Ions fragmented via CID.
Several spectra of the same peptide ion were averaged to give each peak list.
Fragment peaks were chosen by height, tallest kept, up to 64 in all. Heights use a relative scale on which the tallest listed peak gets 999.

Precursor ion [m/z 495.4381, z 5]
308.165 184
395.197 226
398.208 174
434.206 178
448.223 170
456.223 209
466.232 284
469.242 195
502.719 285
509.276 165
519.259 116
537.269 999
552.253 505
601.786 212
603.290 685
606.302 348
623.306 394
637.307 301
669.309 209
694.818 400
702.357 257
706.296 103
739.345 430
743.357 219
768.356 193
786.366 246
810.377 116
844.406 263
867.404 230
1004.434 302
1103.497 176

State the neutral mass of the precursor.
2472.154 Da = 5 × (m/z − 1.00728).

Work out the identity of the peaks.
398.208 y4 | 469.242 y5 | 606.302 y6 | 743.357 y7 | 844.406 y8 | 1004.434 y9 | 502.719 y9^2 | 1103.497 y10 | 552.253 y10^2 | 601.786 y11^2 | 637.307 y12^2 | 694.818 y13^2 | 768.356 y14^2 | 308.165 b3 | 395.197 b4 | 466.232 b5 | 537.269 b6 | 739.345 b8 | 810.377 b9 | 867.404 b10 | 434.206 b10^2 | 448.223 b5-H2O | 519.259 b6-H2O | 509.276 a6

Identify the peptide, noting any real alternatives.
AVHSAAMAAGAFDAVVC[+57.0215]THHAHGGK, 0.99